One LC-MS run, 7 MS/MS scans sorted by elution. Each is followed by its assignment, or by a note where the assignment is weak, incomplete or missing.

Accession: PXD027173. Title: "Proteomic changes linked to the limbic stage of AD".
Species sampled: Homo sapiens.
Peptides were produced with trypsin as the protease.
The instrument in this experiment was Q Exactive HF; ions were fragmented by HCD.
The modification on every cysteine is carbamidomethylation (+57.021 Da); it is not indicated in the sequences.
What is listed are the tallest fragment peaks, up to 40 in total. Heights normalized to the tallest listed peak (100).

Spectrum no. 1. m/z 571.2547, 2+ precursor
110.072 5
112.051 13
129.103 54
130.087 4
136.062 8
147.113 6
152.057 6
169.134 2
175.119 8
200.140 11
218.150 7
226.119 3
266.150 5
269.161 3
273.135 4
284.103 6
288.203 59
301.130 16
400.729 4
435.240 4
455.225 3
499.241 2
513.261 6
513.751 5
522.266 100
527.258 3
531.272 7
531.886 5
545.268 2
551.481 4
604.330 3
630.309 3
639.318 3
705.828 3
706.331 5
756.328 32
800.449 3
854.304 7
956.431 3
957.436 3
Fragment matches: 175.119 (y1) | 288.203 (y2) | 854.304 (b7) | 527.258 (b5-H3PO4) | 756.328 (b7-H3PO4) | 522.266 (p-H3PO4++)
Leading candidate: RSVS(+79.97)DNDIR - 0.70 / RS(+79.97)VSDNDIR - 0.20
Localization is not certain.
Protein's organism: Homo sapiens

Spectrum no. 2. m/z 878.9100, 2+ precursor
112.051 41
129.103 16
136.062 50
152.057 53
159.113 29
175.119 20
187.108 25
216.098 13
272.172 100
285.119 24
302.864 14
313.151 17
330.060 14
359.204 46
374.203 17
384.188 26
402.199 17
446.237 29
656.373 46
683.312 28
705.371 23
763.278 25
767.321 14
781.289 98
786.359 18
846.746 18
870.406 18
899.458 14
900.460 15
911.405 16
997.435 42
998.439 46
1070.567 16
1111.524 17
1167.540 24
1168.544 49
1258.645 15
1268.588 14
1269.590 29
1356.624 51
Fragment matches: 175.119 (y1) | 272.172 (y2) | 359.204 (y3) | 446.237 (y4) | 656.373 (y6) | 997.435 (y9) | 1167.540 (y11) | 1268.588 (y12) | 187.108 (b2) | 402.199 (b5) | 899.458 (y9-H3PO4) | 313.151 (b4-H2O) | 384.188 (b5-H2O) | 159.113 (a2) | 374.203 (a5) | 216.098 (int SGA) | 900.460 (y9-H3PO4 M+1) | 998.439 (y9 M+1)
Leading candidate: SVSGASTGLSSS(+79.97)PLSSPR - 0.70 / SVSGASTGLS(+79.97)SSPLSSPR - 0.15 / SVSGASTGLSS(+79.97)SPLSSPR - 0.10
Localization is not certain.
Protein's organism: Homo sapiens

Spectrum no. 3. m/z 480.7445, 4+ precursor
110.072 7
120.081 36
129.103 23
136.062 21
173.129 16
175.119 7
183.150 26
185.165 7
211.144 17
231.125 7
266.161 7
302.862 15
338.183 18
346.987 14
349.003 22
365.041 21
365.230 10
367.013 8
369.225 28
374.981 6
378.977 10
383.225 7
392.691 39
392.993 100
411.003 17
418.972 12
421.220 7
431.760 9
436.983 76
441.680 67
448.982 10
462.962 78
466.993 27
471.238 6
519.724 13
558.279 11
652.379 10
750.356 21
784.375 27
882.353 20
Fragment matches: 175.119 (y1) | 338.183 (y2) | 882.353 (y6) | 441.680 (y6++) | 519.724 (y8++) | 266.161 (b2) | 365.230 (b3) | 421.220 (y3-H3PO4) | 558.279 (y4-H3PO4) | 784.375 (y6-H3PO4) | 392.691 (y6-H3PO4++) | 383.225 (b7-H2O++) | 110.072 (imm. H) | 120.081 (imm. F)
Leading candidate: KHVLFGTVGVPEHT(+79.97)YR - 0.99
Calculated mass: 1918.9455 Da; Precursor error: +1.8 ppm; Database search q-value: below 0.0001; Protein's organism: Homo sapiens

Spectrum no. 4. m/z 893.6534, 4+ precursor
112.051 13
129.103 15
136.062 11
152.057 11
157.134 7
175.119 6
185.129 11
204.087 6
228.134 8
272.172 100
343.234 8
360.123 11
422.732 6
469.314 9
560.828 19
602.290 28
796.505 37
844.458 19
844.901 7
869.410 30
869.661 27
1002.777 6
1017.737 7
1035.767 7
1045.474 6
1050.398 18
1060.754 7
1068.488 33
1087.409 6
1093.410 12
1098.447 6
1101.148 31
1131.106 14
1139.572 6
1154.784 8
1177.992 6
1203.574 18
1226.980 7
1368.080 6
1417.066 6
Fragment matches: 175.119 (y1) | 272.172 (y2) | 469.314 (b4) | 560.828 (b10++)
Leading candidate: KVQIPVSRPDPEPVSDNEEDSY(+79.97)DEEIHDPR - 0.35 / KVQIPVSRPDPEPVS(+79.97)DNEEDSYDEEIHDPR - 0.15 / KVQIPVSRPDPEPVSDNEEDS(+79.97)YDEEIHDPR - 0.10
Localization is not certain.

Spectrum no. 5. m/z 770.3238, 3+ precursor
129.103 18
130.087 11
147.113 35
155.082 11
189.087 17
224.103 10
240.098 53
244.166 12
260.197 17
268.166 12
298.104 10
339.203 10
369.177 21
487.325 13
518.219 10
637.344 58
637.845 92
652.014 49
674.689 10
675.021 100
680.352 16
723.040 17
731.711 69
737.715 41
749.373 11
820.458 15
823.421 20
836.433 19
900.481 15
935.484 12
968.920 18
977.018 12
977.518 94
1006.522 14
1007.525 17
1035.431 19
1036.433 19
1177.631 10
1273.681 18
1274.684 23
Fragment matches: 147.113 (y1) | 244.166 (y2) | 823.421 (y7) | 129.103 (y1-H2O) | 130.087 (y1-NH3)
Leading candidate: S(+79.97)PLS(+79.97)PDTPSSEEVSYEVTPK - 0.25 / S(+79.97)PLSPDT(+79.97)PSSEEVSYEVTPK - 0.10
Localization is not certain.

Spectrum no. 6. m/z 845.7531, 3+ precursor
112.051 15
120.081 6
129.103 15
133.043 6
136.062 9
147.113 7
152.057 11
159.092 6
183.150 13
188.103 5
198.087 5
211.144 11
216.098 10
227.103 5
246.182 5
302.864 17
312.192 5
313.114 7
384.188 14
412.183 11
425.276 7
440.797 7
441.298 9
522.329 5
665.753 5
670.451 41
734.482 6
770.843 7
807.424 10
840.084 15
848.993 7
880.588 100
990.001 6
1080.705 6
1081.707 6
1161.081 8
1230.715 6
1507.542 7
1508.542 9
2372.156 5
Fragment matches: 147.113 (y1) | 246.182 (y2) | 670.451 (y6) | 880.588 (y8) | 440.797 (y8++) | 1080.705 (y10) | 216.098 (b2) | 129.103 (y1-H2O) | 198.087 (b2-H2O) | 313.114 (b3-NH3) | 412.183 (b4-NH3) | 188.103 (a2) | 840.084 (p-NH3+++) | 183.150 (int IP-CO) | 211.144 (int IP) | 227.103 (int PE) | 312.192 (int IPT) | 425.276 (int IPTI) | 522.329 (int PIPTI) | 133.043 (imm. C(cam)) | 1081.707 (y10 M+1)
Leading candidate: QSNVEDS(+79.97)PEKTCSIPIPTIIVK - 0.80 / QSNVEDSPEKT(+79.97)CSIPIPTIIVK - 0.10
Localization is not certain.
Protein's organism: Homo sapiens

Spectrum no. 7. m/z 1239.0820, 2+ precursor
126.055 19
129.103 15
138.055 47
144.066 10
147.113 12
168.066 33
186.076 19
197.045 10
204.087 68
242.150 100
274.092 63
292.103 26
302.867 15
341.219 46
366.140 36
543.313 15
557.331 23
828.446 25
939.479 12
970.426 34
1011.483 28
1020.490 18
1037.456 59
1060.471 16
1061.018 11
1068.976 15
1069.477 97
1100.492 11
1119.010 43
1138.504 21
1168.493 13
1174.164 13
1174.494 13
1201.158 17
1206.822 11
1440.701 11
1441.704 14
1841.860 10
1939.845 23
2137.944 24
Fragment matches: 147.113 (y1) | 557.331 (y5) | 1037.456 (y9) | 1138.504 (y10) | 1068.976 (y19++) | 242.150 (b2) | 341.219 (b3) | 1440.701 (b13) | 129.103 (y1-H2O) | 939.479 (y9-H3PO4) | 1060.471 (y19-NH3++) | 1441.704 (b13 M+1)
Leading candidate: LQVPTPEEMSNLTPESS(+79.97)PELAK - 0.70 / LQVPTPEEMSNLTPES(+79.97)SPELAK - 0.15
Localization is not certain.
Protein's organism: Homo sapiens